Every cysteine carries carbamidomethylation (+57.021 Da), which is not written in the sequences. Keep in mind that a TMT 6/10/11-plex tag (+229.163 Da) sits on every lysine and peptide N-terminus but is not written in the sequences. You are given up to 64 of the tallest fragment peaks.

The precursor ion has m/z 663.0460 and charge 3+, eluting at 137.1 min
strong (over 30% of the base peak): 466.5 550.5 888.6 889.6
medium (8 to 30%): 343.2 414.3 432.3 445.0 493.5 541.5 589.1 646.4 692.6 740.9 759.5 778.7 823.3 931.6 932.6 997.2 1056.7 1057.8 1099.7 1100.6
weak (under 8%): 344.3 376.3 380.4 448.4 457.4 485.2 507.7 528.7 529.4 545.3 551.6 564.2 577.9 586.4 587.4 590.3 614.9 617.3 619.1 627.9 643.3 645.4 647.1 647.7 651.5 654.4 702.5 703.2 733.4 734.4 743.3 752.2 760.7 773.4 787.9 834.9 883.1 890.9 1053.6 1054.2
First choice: VFLGLEPAPTFTAAPAR [firm]
Formula: C91[13C]4H148N21[15N]O24
Calculated mass: 1986.1141 Da
Precursor mass error: +1.0 ppm
Intensity explained: 74%
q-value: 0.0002
Precursor neutral mass: 1986.116 Da
Ion assignments: 343.2 is y3, 414.3 is y4, 445.0 is b6++, 448.4 is a2, 466.5 is y9++, 485.2 is y5, 493.5 is b7++ or y10-NH3++, 541.5 is y11-H2O++, 550.5 is y11++, 586.4 is y6, 587.4 is y6 isotope, 614.9 is y12++, 627.9 is b10++, 646.4 is b4, 692.6 is b11-H2O++, 733.4 is y7, 759.5 is b5, 760.7 is b5 isotope, 778.7 is b13-H2O++, 823.3 is b14++, 888.6 is b6, 889.6 is b6 isotope, 931.6 is y9, 932.6 is y9 isotope, 1056.7 is b8, 1057.8 is b8 isotope, 1099.7 is y11, 1100.6 is y11 isotope

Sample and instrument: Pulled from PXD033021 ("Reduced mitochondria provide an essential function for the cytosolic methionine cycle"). Origin (species): Paratrimastix pyriformis. Experimental condition: material: cells; tmt channels: differential centrifugation subcellular fractions (LOPIT). Proteins were digested with trypsin. Acquired on Orbitrap Fusion with CID. Expect fragment mass errors of up to 0.5 m/z.